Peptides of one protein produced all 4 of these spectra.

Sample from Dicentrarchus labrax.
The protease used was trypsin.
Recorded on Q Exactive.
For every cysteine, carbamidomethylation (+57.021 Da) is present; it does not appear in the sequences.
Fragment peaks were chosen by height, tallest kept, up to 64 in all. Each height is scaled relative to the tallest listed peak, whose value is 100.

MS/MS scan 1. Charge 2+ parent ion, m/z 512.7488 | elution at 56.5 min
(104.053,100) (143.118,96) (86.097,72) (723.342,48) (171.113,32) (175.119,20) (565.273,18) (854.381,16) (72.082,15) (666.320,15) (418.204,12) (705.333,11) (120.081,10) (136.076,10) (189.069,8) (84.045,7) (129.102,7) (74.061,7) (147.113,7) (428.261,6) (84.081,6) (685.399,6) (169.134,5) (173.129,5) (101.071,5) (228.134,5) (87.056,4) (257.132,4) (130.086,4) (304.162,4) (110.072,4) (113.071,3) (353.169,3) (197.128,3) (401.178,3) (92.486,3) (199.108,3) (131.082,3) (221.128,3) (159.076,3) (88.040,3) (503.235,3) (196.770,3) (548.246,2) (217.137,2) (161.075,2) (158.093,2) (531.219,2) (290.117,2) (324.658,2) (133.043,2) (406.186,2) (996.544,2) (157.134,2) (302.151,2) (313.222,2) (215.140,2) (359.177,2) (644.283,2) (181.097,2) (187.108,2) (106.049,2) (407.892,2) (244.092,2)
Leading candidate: GLMGTFNER
Conf.: 99%
Fragment matches:
74.06 T immonium
84.05 E-18 immonium
86.10 L/I immonium
87.06 N immonium
104.05 M immonium
120.08 F immonium
131.08 int. GT-28
143.12 a2
158.09 y1-17
159.08 int. GT
161.08 int. MG-28
171.11 b2
175.12 y1
189.07 int. MG
244.09 int. NE
290.12 int. MGT
302.15 b3
304.16 y2
324.66 y5-18^2
353.17 y6-18^2
359.18 b4
401.18 y3-17
418.20 y3
548.25 y4-17
565.27 y4
666.32 y5
705.33 y6-18
723.34 y6
854.38 y7

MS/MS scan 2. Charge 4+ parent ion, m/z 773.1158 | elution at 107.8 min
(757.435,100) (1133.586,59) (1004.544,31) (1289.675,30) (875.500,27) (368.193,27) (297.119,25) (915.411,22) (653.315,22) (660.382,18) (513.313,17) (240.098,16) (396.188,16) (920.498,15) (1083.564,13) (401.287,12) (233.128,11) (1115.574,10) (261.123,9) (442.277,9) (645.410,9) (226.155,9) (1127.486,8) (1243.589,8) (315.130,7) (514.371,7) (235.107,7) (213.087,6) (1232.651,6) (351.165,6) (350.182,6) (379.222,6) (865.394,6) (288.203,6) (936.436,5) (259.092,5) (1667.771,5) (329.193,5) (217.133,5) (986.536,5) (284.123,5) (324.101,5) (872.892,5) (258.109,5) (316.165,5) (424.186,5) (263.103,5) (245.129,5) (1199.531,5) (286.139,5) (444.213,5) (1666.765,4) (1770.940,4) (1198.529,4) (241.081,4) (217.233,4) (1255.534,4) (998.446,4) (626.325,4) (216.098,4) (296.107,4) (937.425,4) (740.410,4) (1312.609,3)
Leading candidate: FDPDRFHPDAPKPYYCYYPFALGPR
Conf.: 99%
Fragment matches:
235.11 a2
263.10 b2
284.12 int. PDA
316.17 int. PFA
329.19 y3
379.22 y7^2
424.19 int. PYY
442.28 y4
513.31 y5
653.32 int. PDRFH
660.38 y6
740.41 y7-17
757.44 y7
915.41 b7
920.50 y8
1083.56 y9
1127.49 b9
1198.53 b10
1199.53 b10+i
1243.59 y10
1666.77 y13
1667.77 y13+i

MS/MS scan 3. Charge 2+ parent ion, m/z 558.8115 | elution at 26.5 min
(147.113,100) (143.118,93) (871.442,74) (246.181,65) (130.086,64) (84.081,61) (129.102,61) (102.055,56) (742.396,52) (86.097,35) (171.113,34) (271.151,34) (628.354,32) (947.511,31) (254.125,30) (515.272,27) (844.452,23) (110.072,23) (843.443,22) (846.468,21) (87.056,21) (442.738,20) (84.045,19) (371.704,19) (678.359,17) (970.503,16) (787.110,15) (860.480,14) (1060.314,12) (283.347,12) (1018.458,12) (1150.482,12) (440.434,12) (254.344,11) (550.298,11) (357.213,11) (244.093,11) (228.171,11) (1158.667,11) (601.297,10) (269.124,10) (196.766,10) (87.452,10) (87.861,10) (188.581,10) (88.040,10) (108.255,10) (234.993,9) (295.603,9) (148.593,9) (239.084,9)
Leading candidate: NRPFINEVK
Conf.: 99%
Fragment matches:
84.05 E-18 immonium
84.08 K-17 immonium
86.10 L/I immonium
87.06 a1
102.06 E immonium
129.10 y1-18
130.09 y1-17
147.11 y1
228.17 y2-18
244.09 int. NE
246.18 y2
254.13 b2-17
271.15 b2
357.21 y3-18
371.70 b6^2
515.27 b4
550.30 precursor-17^2
601.30 int. PFINE
628.35 b5
742.40 b6
843.44 a7
844.45 a7+i
846.47 y7
871.44 b7
970.50 b8

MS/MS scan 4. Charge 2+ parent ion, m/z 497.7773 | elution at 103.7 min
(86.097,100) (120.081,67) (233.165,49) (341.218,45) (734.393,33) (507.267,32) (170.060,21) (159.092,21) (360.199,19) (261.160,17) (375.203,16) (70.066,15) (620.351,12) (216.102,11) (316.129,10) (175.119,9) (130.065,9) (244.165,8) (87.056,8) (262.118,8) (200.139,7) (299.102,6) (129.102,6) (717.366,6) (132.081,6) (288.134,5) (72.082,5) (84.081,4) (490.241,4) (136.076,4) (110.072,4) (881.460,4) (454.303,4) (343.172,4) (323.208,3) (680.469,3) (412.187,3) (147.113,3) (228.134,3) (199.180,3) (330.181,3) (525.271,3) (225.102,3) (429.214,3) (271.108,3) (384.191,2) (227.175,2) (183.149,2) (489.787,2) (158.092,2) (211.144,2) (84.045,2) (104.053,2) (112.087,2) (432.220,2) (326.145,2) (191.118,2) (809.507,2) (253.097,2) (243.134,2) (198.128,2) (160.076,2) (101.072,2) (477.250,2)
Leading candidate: LFNLFGQR
Conf.: 99%
Fragment matches:
84.05 Q-17 immonium
86.10 L/I immonium
87.06 N immonium
101.07 Q immonium
112.09 R-17 immonium
120.08 F immonium
158.09 y1-17
175.12 y1
200.14 int. NL-28
228.13 int. NL
233.17 a2
261.16 b2
262.12 int. FN
343.17 y3-17
360.20 y3
375.20 b3
432.22 int. NLFG
490.24 y4-17
507.27 y4
620.35 y5
717.37 y6-17
734.39 y6
881.46 y7

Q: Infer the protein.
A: Cholesterol 24-hydroxylase (LOC127367917, A0A8C4HU88).

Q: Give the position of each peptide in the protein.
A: LFNLFGQR (121-128), GLMGTFNER (161-169), NRPFINEVK (245-253), FDPDRFHPDAPKPYYCYYPFALGPR (426-450).

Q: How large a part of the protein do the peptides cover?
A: Of 507 residues, they cover 51 (10%).